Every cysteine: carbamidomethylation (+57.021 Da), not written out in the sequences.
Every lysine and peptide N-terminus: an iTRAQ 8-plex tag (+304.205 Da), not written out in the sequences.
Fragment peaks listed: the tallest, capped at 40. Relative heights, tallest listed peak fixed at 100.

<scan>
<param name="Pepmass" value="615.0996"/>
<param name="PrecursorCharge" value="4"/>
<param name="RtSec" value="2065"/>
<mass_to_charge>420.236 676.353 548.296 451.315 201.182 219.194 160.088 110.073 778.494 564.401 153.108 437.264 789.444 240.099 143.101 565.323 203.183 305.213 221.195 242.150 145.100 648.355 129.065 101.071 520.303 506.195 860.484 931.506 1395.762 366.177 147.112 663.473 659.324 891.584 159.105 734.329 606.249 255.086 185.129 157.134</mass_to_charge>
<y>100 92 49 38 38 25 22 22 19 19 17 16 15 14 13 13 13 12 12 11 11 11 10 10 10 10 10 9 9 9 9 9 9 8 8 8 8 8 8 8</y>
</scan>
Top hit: DQQLAALQQEHLDVIK, 99%
Monoisotopic mass: 2456.3848 Da
Precursor error: -6.3 ppm
Cleavages seen: 11 of 15
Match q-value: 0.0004
Source protein: Golgin subfamily A member 3 (Golga3, P55937)
Position in protein: 705-720
Stretches of unproven order: L7-H11
Assigned peaks:
b1	420.236
b3	676.353
b2	548.296
y1	451.315
immonium H	110.073
y4	778.494
y2	564.401
b4	789.444
cleaved tag	305.213
QL internal	242.150
a3	648.355
immonium Q	101.071
a2	520.303
b5	860.484
b6	931.506
HLD internal	366.177
y3	663.473
b3-NH3	659.324
y5	891.584
LA internal	185.129
LA-CO internal	157.134

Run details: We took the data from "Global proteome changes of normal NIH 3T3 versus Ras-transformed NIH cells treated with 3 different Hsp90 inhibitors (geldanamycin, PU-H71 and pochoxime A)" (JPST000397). The specimen is from Mus musculus. Cell pellets after 24 h inhibitor or DMSO treatment; tryptic digestion, iTRAQ 8-plex labelling, peptide fractionation, LC-MS/MS on TripleTOF 5600, quantification with ProteinPilot. Conditions of this sample: material: cultured fibroblast cells; time: 24 h treatment; medium: DMEM with 10% fetal bovine serum; mixed in run: normal NIH-3T3 and Ras-transformed NIH-3T3 cells treated with vehicle (DMSO), geldanamycin, PU-H71 or pochoxime A. The peptides come from proteins digested with trypsin. Instrument: TripleTOF 5600.